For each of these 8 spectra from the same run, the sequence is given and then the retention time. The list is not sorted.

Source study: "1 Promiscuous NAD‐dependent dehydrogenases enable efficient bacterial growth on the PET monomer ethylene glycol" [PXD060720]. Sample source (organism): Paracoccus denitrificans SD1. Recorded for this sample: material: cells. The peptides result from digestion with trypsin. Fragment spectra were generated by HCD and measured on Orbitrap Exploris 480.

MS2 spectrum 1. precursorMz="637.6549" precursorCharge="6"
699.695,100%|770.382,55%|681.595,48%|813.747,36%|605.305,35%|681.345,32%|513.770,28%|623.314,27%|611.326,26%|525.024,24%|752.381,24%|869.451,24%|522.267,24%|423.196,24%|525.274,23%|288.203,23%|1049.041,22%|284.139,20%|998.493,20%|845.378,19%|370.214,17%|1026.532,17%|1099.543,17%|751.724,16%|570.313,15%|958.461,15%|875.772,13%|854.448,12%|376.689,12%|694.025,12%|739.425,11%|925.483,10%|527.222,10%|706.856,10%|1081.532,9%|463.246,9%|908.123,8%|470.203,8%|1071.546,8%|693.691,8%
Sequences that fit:
1) HGLDVTFVETPWGEGVPADRFEEILTADKGHEIR 99%
Peak assignments: 288.20 y_2, 611.33 y_5, 739.43 y_6, 370.21 y_6^2+, 854.45 y_7, 925.48 y_8, 463.25 y_8^2+, 1026.53 y_9, 513.77 y_9^2+, 570.31 y_10^2+, 1049.04 y_18^2+, 699.70 y_18^3+, 751.72 y_20^3+, 813.75 y_22^3+, 875.77 y_23^3+, 908.12 y_24^3+, 423.20 b_4, 522.27 b_5, 623.31 b_6, 770.38 b_7, 869.45 b_8, 998.49 b_9, 1099.54 b_10, 605.31 b_6-H2O, 376.69 b_7-H2O^2+, 1081.53 b_10-H2O, 1071.55 a_10, 284.14 internal-PW, 470.20 internal-PWGE, 527.22 internal-PWGEG
Eluted at 95.9 min

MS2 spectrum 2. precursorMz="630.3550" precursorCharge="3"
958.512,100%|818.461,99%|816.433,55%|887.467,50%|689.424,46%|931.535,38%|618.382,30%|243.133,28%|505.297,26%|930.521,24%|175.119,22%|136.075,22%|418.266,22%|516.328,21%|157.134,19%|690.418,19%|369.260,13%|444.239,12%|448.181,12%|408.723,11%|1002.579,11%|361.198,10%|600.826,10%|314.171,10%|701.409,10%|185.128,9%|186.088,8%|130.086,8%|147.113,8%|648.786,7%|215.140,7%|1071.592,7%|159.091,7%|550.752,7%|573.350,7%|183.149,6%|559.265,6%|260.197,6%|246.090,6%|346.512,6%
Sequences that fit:
1) RLVFGQDAAIEALSSAIK 99%
Peak assignments: 147.11 y_1, 260.20 y_2, 418.27 y_4, 505.30 y_5, 618.38 y_6, 689.42 y_7, 818.46 y_8, 931.54 y_9, 1002.58 y_10, 369.26 b_3, 516.33 b_4, 573.35 b_5, 701.41 b_6, 816.43 b_7, 408.72 b_7^2+, 887.47 b_8, 444.24 b_8^2+, 958.51 b_9, 1071.59 b_10, 600.83 b_11^2+, 130.09 y_1-NH3, 930.52 a_9, 157.13 internal-AI-CO, 185.13 internal-AI, 186.09 internal-GQ, 215.14 internal-IE-CO, 243.13 internal-IE, 314.17 internal-AIE, 448.18 internal-FGQD
Eluted at 90.6 min

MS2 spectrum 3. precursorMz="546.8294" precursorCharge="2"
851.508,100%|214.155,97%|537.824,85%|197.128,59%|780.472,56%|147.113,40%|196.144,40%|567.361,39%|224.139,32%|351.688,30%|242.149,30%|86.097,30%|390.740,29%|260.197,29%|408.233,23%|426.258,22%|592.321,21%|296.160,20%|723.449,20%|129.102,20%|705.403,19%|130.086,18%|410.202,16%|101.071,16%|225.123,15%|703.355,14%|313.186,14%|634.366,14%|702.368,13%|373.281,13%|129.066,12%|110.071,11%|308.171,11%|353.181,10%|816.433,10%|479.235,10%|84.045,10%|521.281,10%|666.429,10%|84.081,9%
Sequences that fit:
1) QLAGGVGHLLK 99%
Peak assignments: 147.11 y_1, 260.20 y_2, 373.28 y_3, 567.36 y_5, 666.43 y_6, 723.45 y_7, 780.47 y_8, 390.74 y_8^2+, 851.51 y_9, 426.26 y_9^2+, 242.15 b_2, 313.19 b_3, 129.10 y_1-H2O, 130.09 y_1-NH3, 224.14 b_2-H2O, 225.12 b_2-NH3, 296.16 b_3-NH3, 353.18 b_4-NH3, 410.20 b_5-NH3, 702.37 b_8-H2O, 703.36 b_8-NH3, 351.69 b_8-H2O^2+, 816.43 b_9-NH3, 408.23 b_9-H2O^2+, 101.07 a_1, 214.16 a_2, 537.82 precursor-H2O^2+, 129.07 internal-AG, 308.17 internal-GHL, 84.05 Q-NH3 immonium, 84.08 K-NH3 immonium, 86.10 L/I immonium, 110.07 H immonium
Eluted at 40.1 min

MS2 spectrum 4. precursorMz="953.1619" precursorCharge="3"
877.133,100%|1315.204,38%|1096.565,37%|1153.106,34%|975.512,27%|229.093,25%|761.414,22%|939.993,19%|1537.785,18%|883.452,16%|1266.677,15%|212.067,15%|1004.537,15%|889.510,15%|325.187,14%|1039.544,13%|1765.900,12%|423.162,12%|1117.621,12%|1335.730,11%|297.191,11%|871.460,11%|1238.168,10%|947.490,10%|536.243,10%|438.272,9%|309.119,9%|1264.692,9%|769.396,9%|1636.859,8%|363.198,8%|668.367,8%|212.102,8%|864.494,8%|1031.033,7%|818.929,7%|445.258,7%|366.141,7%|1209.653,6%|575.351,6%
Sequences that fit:
1) NNPGGLLNQAIEVSDAFLDKGEIVSTR 99%
Peak assignments: 363.20 y_3, 575.35 y_5, 761.41 y_7, 889.51 y_8, 445.26 y_8^2+, 1004.54 y_9, 1117.62 y_10, 1264.69 y_11, 1335.73 y_12, 668.37 y_12^2+, 1537.79 y_14, 769.40 y_14^2+, 1636.86 y_15, 818.93 y_15^2+, 1765.90 y_16, 883.45 y_16^2+, 939.99 y_17^2+, 975.51 y_18^2+, 1039.54 y_19^2+, 1096.57 y_20^2+, 1153.11 y_21^2+, 1209.65 y_22^2+, 1238.17 y_23^2+, 1266.68 y_24^2+, 1315.20 y_25^2+, 877.13 y_25^3+, 229.09 b_2, 1031.03 y_19-NH3^2+, 212.07 b_2-NH3, 309.12 b_3-NH3, 366.14 b_4-NH3, 423.16 b_5-NH3, 536.24 b_6-NH3, 947.49 precursor-NH3^3+, 212.10 internal-NP, 325.19 internal-PGGL, 438.27 internal-PGGLL
Eluted at 108.5 min

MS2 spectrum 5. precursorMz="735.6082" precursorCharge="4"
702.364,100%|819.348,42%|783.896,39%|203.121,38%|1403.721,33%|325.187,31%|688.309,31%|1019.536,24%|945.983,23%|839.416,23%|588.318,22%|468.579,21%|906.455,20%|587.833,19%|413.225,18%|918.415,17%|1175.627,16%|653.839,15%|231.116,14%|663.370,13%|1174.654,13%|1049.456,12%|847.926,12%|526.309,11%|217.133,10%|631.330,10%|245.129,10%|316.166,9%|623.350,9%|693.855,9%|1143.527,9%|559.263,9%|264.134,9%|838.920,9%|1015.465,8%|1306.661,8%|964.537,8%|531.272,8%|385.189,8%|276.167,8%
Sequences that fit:
1) MVPFAGWEMPVQYPMGVLNEHLHTR 99%
Peak assignments: 276.17 y_2, 413.23 y_3, 526.31 y_4, 663.37 y_5, 906.46 y_7, 1019.54 y_8, 1175.63 y_10, 588.32 y_10^2+, 1306.66 y_11, 653.84 y_11^2+, 1403.72 y_12, 702.36 y_12^2+, 468.58 y_12^3+, 783.90 y_13^2+, 847.93 y_14^2+, 945.98 y_16^2+, 231.12 b_2, 918.42 b_8, 1049.46 b_9, 693.86 y_12-NH3^2+, 838.92 y_14-H2O^2+, 839.42 y_14-NH3^2+, 203.12 a_2, 217.13 internal-PF-CO, 245.13 internal-PF, 316.17 internal-PFA, 325.19 internal-PVQ, 385.19 internal-PMGV, 559.26 internal-PFAGW, 688.31 internal-PFAGWE
Eluted at 100.9 min

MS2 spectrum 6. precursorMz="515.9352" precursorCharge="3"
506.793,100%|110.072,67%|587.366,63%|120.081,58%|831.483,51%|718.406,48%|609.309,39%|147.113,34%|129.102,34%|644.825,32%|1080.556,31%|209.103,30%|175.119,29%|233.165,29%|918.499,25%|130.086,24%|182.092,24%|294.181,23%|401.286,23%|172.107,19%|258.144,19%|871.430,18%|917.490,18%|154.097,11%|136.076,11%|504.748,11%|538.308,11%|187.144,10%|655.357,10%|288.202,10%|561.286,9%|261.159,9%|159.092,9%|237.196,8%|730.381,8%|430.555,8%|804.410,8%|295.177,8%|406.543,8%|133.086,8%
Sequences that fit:
1) SGIAHYLEHLMFK 99%
Peak assignments: 147.11 y_1, 294.18 y_2, 538.31 y_4, 804.41 y_6, 917.49 y_7, 1080.56 y_8, 609.31 y_9^2+, 644.83 y_10^2+, 258.14 b_3, 871.43 b_8, 504.75 b_9^2+, 561.29 b_10^2+, 129.10 y_1-H2O, 130.09 y_1-NH3, 209.10 internal-AH, 110.07 H immonium, 120.08 F immonium, 136.08 Y immonium
Eluted at 87.1 min

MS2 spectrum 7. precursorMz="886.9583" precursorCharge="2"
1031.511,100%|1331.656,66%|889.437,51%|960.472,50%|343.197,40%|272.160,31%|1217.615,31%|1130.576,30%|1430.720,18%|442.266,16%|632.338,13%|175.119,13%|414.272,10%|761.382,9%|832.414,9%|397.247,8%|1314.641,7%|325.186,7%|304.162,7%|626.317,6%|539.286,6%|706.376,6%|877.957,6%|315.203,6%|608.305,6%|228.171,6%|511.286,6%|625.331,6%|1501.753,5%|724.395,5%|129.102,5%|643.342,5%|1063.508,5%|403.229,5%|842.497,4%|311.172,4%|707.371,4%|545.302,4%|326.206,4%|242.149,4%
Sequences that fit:
1) TGLAVNSVAAGAESAAVER 99%
Peak assignments: 175.12 y_1, 304.16 y_2, 403.23 y_3, 545.30 y_5, 632.34 y_6, 761.38 y_7, 832.41 y_8, 889.44 y_9, 960.47 y_10, 1031.51 y_11, 1130.58 y_12, 1217.62 y_13, 1331.66 y_14, 1430.72 y_15, 1501.75 y_16, 272.16 b_3, 343.20 b_4, 442.27 b_5, 643.34 b_7, 1314.64 y_14-NH3, 325.19 b_4-H2O, 539.29 b_6-NH3, 625.33 b_7-H2O, 626.32 b_7-NH3, 724.40 b_8-H2O, 315.20 a_4, 414.27 a_5, 877.96 precursor-H2O^2+, 242.15 internal-GLA
Eluted at 52.4 min

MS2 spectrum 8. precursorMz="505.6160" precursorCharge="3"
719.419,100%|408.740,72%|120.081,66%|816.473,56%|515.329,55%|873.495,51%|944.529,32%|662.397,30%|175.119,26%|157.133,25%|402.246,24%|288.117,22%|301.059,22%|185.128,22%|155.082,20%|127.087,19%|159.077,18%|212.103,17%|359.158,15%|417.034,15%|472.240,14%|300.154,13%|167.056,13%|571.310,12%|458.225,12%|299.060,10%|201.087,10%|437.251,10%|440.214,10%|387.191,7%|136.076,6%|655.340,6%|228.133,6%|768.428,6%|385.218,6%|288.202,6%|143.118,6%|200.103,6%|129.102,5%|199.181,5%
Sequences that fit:
1) IASAEVAGPGFLNLR 98%
Peak assignments: 175.12 y_1, 288.20 y_2, 402.25 y_3, 515.33 y_4, 662.40 y_5, 719.42 y_6, 816.47 y_7, 408.74 y_7^2+, 873.50 y_8, 437.25 y_8^2+, 944.53 y_9, 185.13 b_2, 472.24 b_5, 571.31 b_6, 385.22 y_3-NH3, 157.13 a_2, 127.09 internal-GP-CO, 155.08 internal-GP, 159.08 internal-AS, 201.09 internal-AE, 212.10 internal-GPG, 228.13 internal-LN, 288.12 internal-SAE, 300.15 internal-AEV, 359.16 internal-ASAE, 120.08 F immonium
Eluted at 72.7 min